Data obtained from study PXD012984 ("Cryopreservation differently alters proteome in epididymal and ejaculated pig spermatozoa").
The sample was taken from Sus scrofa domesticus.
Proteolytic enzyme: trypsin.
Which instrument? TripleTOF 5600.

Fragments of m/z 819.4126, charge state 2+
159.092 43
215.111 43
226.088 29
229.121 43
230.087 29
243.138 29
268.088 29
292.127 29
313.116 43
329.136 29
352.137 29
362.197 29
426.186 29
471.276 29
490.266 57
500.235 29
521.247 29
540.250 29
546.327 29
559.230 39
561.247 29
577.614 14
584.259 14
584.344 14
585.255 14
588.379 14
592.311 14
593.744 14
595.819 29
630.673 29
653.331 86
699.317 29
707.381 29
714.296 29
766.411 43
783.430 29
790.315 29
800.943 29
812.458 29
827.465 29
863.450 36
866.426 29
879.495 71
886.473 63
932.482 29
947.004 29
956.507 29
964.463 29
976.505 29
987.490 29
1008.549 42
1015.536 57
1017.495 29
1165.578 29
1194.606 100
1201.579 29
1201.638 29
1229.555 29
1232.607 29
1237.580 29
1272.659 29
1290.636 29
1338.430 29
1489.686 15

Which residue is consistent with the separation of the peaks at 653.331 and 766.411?
Here the gap is 113.080, a match for leucine or isoleucine (L/I) with its residue mass of 113.084.

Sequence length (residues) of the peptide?
The peptide is 13 residues long.

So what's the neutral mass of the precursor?
Neutral mass = 2 × (m/z − 1.00728) = 1636.811 Da.

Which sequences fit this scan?
ENSIWELLYQSQK
Assignment confidence: very strong

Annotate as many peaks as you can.
159.09 is immonium W; 313.12 is b3-H2O+; 362.20 is y3+; 490.27 is y4+; 653.33 is y5+; 766.41 is y6+; 879.50 is y7+; 1008.55 is y8+; 1194.61 is y9+

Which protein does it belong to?
Lactotransferrin (LTF, P14632), residues 279 to 291 (not unique: other genes encoding it, 4).

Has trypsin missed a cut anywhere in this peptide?
Missed cleavages: none.

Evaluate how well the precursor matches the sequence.
Referenced to the computed m/z of 819.4121, the error is +0.6 ppm.

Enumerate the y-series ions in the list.
y3, y4, y5, y6, y7, y8 and y9.